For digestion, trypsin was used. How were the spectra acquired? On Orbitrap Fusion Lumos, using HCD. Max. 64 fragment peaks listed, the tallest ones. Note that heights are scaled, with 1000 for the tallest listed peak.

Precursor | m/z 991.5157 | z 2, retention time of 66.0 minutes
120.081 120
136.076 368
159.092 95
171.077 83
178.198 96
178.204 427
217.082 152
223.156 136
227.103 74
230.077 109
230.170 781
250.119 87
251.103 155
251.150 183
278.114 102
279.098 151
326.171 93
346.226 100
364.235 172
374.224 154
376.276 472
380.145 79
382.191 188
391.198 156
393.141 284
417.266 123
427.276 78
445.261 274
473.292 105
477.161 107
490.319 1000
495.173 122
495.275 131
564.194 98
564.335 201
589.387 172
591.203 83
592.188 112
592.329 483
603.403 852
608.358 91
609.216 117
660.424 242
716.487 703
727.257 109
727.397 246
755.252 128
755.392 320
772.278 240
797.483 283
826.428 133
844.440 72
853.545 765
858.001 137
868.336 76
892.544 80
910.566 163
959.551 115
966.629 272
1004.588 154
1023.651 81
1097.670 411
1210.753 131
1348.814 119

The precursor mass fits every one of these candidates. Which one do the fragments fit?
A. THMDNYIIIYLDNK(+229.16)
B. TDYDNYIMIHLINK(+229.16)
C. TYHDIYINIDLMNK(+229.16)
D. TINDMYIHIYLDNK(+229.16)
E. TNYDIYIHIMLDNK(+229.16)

B fits best.

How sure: confident, 99%
Explained peaks: 136.076 (Y immonium), 217.082 (b2), 223.156 (int(IH-CO)), 230.077 (int(DN)), 230.170 (cleaved tag), 250.119 (int(NY-CO)), 251.103 (int(DY-CO)), 251.150 (int(IH)), 278.114 (int(NY)), 279.098 (int(DY)), 364.235 (int(IHL)), 376.276 (y1), 380.145 (b3), 382.191 (int(MIH)), 391.198 (int(NYI)), 393.141 (int(YDN)), 473.292 (y2-NH3), 477.161 (b4-H2O), 490.319 (y2), 495.173 (b4), 495.275 (int(IMIH)), 591.203 (b5-H2O), 592.188 (b5-NH3), 603.403 (y3), 609.216 (b5), 716.487 (y4), 755.252 (b6-NH3), 772.278 (b6), 853.545 (y5), 868.336 (b7-NH3), 966.629 (y6), 1097.670 (y7), 1210.753 (y8)